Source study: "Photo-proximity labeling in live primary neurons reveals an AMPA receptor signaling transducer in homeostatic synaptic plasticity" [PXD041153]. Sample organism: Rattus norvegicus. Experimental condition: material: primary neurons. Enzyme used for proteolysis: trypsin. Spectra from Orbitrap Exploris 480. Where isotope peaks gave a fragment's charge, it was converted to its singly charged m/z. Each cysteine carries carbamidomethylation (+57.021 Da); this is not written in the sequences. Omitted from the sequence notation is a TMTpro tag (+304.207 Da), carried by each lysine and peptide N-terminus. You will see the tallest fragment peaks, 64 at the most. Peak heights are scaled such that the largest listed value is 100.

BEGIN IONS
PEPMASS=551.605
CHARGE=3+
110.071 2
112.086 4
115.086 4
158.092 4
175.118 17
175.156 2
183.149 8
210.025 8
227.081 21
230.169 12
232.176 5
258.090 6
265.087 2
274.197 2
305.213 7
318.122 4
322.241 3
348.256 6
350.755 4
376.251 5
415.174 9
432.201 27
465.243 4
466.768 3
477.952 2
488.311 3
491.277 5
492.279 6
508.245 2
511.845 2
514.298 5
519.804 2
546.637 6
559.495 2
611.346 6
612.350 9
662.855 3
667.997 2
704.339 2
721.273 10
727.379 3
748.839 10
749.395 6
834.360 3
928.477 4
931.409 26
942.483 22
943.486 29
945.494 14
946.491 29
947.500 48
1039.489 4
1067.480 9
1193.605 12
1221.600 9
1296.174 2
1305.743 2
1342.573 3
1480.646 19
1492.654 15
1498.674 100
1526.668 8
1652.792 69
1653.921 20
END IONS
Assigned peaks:
175.118 → y1 +R
432.201 → y3 +PC
721.273 → y5 +CE
834.360 → y6 +I
931.409 → y7 +P
465.243 → b1 +C
466.768 → b5++
1221.600 → b7 +CE
158.092 → y1-NH3
318.122 → y2-NH3
415.174 → y3-NH3
1193.605 → a7
1652.792 → p
112.086 → imm R-NH3
305.213 → cleaved tag
Interpretation: CTRPICEPCR
Conf.: 0.99
Not ruled out: none
Theoretical neutral mass: 1651.7917 Da
Matched intensity: 29%
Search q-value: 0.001
Precursor neutral mass: 1651.793 Da